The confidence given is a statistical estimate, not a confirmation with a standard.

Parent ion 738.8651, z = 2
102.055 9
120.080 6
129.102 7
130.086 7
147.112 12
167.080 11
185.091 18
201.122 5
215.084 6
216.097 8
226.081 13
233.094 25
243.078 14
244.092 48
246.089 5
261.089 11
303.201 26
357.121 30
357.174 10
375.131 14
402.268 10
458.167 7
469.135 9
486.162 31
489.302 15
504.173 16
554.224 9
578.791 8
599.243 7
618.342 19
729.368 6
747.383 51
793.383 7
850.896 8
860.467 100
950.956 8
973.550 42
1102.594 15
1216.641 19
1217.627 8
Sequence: EMNEIIEESVGVK 99%
Modifications: none
Bonds covered: 10 of 12
Source protein: Alpha-adducin-like (LOC116291292, A0A6P8HNR1)
Precursor neutral mass: 1475.716 Da
Residues the ladder does not order: E1-M2, G11-V12
Fragment matches: 147.112 (y1 +K), 303.201 (y3 +GV), 402.268 (y4 +V), 489.302 (y5 +S), 618.342 (y6 +E), 747.383 (y7 +E), 860.467 (y8 +I), 973.550 (y9 +I), 1102.594 (y10 +E), 1216.641 (y11 +N), 261.089 (b2 +EM), 375.131 (b3 +N), 504.173 (b4 +E), 129.102 (y1-H2O), 130.086 (y1-NH3), 729.368 (y7-H2O), 243.078 (b2-H2O), 357.121 (b3-H2O), 486.162 (b4-H2O), 599.243 (b5-H2O), 102.055 (a1), 233.094 (a2), 216.097 (internal NE-CO), 226.081 (internal NE-H2O), 244.092 (internal NE), 246.089 (internal MN), 357.174 (internal NEI)

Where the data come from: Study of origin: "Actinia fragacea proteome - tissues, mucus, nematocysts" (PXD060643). Organism: Actinia fragacea. Sample details: extract: SDT buffer protein extract, trypsin digest. Digestion: trypsin. Recorded on Q Exactive HF.